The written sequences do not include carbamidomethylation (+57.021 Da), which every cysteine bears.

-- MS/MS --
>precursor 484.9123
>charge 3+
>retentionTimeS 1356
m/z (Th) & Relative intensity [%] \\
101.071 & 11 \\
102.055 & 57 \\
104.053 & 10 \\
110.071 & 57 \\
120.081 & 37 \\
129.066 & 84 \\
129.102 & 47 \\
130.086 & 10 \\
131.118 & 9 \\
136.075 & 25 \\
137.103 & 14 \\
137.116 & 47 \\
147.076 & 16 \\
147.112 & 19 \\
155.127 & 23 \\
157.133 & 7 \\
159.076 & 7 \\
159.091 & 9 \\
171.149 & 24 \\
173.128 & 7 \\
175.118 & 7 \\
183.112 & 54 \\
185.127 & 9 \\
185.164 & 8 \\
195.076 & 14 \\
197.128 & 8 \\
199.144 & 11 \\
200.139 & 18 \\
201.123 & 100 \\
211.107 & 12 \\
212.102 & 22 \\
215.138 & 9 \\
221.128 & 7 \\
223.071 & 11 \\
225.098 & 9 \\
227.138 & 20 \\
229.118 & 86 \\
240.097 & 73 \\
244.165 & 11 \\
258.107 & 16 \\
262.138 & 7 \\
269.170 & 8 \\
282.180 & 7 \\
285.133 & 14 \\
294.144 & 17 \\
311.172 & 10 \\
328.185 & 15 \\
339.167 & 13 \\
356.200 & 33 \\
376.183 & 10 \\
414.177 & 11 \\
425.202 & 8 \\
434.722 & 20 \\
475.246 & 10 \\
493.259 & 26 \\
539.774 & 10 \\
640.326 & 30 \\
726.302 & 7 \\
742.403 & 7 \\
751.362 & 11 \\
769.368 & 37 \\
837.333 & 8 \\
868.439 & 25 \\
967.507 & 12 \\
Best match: EQVEVVEFHSNK[+8.0142]
How sure: 0.99
Monoisotopic mass: 1451.7136 Da | Precursor error: +1.0 ppm | Backbone bonds with an ion: 9 of 11 | From protein: 40S small subunit processome assembly factor 1 (FSAF1, Q8NDD1) | Taxon: Homo sapiens | Neutral mass: 1451.715 Da
Ions assigned: 101.071: imm. Q, 102.055: a1, 110.071: imm. H, 120.081: imm. F, 137.116: y1-H2O, 155.127: y1, 240.097: b2-H2O, 258.107: b2, 269.170: y2, 328.185: int VEV, 339.167: b3-H2O, 356.200: y3, 376.183: y6-H2O++, 414.177: int EFH, 434.722: y7++, 475.246: y4-H2O, 493.259: y4, 539.774: y9-H2O++, 640.326: y5, 751.362: y6-H2O, 769.368: y6, 868.439: y7, 967.507: y8

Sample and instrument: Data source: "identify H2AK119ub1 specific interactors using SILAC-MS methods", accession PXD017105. The sample was prepared from Homo sapiens. Recorded for this sample: strain: HEK293T; material: nuclear extract pull-down; extract: mononucleosome pull-down, in-gel digest; bait: H2AK119ub1 mononucleosome and unmodified H2A mononucleosome mixed. Cleavage enzyme: trypsin. Instrument: Q Exactive, HCD.